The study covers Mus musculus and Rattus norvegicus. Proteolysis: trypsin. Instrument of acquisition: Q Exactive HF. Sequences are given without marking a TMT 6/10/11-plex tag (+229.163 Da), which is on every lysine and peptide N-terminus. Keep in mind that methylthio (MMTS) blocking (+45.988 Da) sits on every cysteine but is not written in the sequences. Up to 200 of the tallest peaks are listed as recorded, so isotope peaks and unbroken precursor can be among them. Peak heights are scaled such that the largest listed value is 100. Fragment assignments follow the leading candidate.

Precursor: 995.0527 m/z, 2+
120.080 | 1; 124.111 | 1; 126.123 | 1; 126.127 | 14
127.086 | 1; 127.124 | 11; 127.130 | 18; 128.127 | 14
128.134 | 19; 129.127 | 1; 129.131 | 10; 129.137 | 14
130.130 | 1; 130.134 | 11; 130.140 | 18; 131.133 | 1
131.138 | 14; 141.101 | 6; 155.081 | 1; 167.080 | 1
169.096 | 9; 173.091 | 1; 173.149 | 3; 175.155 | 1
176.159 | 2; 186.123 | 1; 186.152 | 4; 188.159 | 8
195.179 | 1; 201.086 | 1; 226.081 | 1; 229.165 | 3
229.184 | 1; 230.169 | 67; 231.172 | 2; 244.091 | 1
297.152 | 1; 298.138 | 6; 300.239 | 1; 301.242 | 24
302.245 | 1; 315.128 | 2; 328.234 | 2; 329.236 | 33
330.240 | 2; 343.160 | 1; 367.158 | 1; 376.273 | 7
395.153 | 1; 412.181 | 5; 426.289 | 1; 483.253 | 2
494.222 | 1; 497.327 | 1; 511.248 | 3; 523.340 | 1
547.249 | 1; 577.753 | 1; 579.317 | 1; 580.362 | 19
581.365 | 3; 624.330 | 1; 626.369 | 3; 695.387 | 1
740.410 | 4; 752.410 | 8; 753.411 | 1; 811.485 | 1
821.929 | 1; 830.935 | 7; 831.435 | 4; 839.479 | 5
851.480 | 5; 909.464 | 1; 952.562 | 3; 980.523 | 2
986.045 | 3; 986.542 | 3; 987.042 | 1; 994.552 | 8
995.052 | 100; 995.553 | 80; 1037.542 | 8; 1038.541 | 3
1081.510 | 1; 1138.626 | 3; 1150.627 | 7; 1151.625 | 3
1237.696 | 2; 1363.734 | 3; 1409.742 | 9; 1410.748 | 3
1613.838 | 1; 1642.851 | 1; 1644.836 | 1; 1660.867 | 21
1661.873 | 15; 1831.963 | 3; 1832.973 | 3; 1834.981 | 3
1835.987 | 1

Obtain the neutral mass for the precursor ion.
Take the m/z, subtract 1.00728, multiply what remains by 2, and you get 1988.091 Da.

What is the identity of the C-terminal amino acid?
Lysine (K).

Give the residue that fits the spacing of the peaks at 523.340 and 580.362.
A residue mass of 57.021, that of glycine (G), matches the observed gap of 57.022.

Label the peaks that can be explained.
y1 +K = 376.273, y2 +F = 523.340, y3 +G = 580.362, y4 +D = 695.387, y5 +G = 752.410, y6 +V = 851.480, y7 +E = 980.523, y8 +G = 1037.542, y9 +L = 1150.627, y11 +NV = 1363.734, y14 +PAE = 1660.867, y14^2 = 830.935, b1 +V = 329.236, b2 +P = 426.289, b3 +A = 497.327, b4 +E = 626.369, b5 +N = 740.410, b6 +V = 839.479, b7 +L = 952.562, b9 +GE = 1138.626, b10 +V = 1237.696, b12 +GD = 1409.742, b14 +GF = 1613.838, y14-H2O = 1642.851, y14-H2O^2 = 821.929, a1 = 301.242, a6 = 811.485, precursor-H2O^2 = 986.045, precursor^2 = 995.052, internal-PA-CO = 141.101, internal-PA = 169.096, internal-AE-CO = 173.091, internal-AE = 201.086, internal-EN-H2O = 226.081, internal-EN = 244.091, internal-PAE = 298.138, internal-AEN = 315.128, internal-ENV = 343.160, internal-PAEN = 412.181, internal-PAENV = 511.248, internal-PAENVL = 624.330, Imm-F = 120.080, cleaved tag = 230.169, tag reporter = 126.123, tag reporter = 126.127, tag reporter = 127.124, tag reporter = 127.130, tag reporter = 128.127, tag reporter = 128.134, tag reporter = 129.127, tag reporter = 129.131, tag reporter = 129.137, tag reporter = 130.130, tag reporter = 130.134, tag reporter = 130.140, tag reporter = 131.133, tag reporter = 131.138, cleaved tag iso1 = 231.172, a1 iso1 = 302.245, b1 iso1 = 330.240, y3 iso1 = 581.365, y5 iso1 = 753.411, y14^2 iso1 = 831.435, precursor-H2O^2 iso1 = 986.542, precursor-H2O^2 iso2 = 987.042, precursor^2 iso1 = 995.553, y8 iso1 = 1038.541, y9 iso1 = 1151.625, b12 iso1 = 1410.748, y14 iso1 = 1661.873

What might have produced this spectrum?
VPAENVLGEVGDGFK - very strong, 99%